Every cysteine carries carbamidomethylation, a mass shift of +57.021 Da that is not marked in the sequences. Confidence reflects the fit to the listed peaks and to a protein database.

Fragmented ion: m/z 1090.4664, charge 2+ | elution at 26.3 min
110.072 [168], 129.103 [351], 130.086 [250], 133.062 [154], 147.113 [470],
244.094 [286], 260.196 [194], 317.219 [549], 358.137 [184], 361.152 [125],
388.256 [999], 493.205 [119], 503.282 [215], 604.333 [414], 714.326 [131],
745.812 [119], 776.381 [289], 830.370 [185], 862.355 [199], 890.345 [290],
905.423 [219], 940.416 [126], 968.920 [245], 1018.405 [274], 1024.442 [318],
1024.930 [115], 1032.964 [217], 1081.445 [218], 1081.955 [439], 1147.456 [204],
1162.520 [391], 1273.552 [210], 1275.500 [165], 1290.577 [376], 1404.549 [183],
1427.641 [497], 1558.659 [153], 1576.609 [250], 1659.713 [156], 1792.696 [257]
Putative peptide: no reliable match

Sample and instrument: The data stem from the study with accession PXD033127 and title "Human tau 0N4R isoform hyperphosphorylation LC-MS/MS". Derived from Homo sapiens. Recombinant tau reduced (DTT), alkylated (iodoacetamide), trypsin digested; nanoUPLC C18 2-40% B over 30 min; Q Exactive Orbitrap, resolution 35000, m/z 380-1500, top 20 HCD. Experimental condition: material: recombinant tau 0N4R protein; genotype: wild type tau; treatment: PKA then GSK-3beta phosphorylation. The proteins underwent trypsin digestion. The mass spectrometer was Q Exactive.